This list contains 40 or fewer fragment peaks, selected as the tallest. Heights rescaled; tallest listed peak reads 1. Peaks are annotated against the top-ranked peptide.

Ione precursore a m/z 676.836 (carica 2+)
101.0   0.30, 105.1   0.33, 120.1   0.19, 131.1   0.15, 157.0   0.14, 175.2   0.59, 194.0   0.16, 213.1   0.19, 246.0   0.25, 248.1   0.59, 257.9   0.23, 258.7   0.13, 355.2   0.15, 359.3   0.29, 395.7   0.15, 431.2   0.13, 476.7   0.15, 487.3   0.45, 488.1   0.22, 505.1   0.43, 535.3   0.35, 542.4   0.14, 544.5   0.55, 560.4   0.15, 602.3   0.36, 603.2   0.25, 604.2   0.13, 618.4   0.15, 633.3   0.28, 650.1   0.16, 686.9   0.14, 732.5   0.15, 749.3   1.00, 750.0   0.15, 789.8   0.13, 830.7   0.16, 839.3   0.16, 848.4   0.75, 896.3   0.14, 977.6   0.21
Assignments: 175.2 (y1); 246.0 (y2); 359.3 (y3); 487.3 (y4); 602.3 (y5); 749.3 (y6); 848.4 (y7); 977.6 (y8); 633.3 (y10++); 248.1 (b2); 505.1 (b4); 157.0 (y1-H2O); 488.1 (b4-NH3); 120.1 (imm. F)
Putative peptide: SC[Carbamidomethyl]QEVFDKLAR
Est. probability: 99%
Explained intensity: 54%
Bonds covered: 10 of 10
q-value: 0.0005
Precursor neutral mass: 1351.657 Da
Residues whose order the peaks leave open: none

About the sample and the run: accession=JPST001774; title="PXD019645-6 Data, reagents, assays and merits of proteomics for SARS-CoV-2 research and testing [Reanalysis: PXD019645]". The protein sample was treated with trypsin for digestion. The instrument used was Orbitrap Fusion Lumos. Low-resolution MS/MS; allow 0.5 m/z on fragment masses.